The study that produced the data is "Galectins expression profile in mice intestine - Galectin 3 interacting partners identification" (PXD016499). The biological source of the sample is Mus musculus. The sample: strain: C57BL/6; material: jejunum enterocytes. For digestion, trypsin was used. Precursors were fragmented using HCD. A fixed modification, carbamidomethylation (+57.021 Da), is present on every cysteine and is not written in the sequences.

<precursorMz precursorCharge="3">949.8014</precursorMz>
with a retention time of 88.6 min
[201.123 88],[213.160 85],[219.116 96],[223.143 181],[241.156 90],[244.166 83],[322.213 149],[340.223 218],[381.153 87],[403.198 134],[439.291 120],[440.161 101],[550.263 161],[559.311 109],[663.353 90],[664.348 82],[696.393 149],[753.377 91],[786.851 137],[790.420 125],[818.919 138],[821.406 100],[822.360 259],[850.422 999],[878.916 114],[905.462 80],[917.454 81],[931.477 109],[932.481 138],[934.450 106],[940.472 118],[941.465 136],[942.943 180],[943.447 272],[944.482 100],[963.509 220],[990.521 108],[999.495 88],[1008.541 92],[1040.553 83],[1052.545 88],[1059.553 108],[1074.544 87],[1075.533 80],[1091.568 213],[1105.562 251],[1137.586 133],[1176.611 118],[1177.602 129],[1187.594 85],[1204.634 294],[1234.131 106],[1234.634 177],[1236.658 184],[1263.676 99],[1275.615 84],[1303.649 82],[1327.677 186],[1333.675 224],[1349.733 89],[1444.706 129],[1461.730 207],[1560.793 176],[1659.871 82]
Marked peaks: 850.422 y7+ | 1204.634 y10+ | 943.447 b16++ isotope | 822.360 b14++ | 963.509 y8+ | 1091.568 y9+ | 942.943 b16++ | 1234.634 y21++ isotope | 786.851 b13++ | 1176.611 y20++ | 878.916 b15++ | 1234.131 y21++ | 934.450 b16-NH3++ | 753.377 y6+ | 1052.545 y18++ | 999.495 b17++ | 381.153 b3+ | 1074.544 y9-NH3+
Assignment: DQHDTFFLRDPAEALQLPMGYVQR
Confidence in the match: 0.90
PTMs: none
Monoisotopic mass: 2846.3810 Da
Precursor error: +0.5 ppm
Matched intensity: 39%
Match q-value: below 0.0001
Organism: Mus musculus
Order not shown by the fragments: D1-H3, T5-F6, F7-E13, M19-R24